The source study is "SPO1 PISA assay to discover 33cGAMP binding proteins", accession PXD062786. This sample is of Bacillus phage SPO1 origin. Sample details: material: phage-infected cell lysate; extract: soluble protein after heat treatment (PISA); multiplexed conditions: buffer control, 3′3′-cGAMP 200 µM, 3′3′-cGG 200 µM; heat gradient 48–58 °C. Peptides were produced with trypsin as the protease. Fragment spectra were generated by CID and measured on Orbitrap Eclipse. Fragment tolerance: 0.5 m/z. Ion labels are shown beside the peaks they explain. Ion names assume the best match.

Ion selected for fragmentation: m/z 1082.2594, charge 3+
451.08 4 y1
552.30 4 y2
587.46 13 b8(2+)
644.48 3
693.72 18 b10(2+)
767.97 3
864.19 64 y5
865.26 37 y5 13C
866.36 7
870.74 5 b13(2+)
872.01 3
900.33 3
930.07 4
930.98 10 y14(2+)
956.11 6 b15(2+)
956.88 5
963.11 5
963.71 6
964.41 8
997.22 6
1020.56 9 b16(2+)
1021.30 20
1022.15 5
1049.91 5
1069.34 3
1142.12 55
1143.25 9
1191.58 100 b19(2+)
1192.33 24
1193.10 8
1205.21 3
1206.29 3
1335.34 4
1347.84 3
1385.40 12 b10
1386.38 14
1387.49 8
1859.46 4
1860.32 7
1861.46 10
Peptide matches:
* (tmtpro)-VGYSHPVEIVPEEGIEIEVPSQTK(tmtpro) | 90%
Mods: a TMTpro tag on the N-terminus and a TMTpro tag on K24; Formula: C134[13C]14H236N30[15N]4O46; Calculated mass: 3243.7524 Da; Explained intensity: 54%; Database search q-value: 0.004; Specificity: one end was not made by the enzyme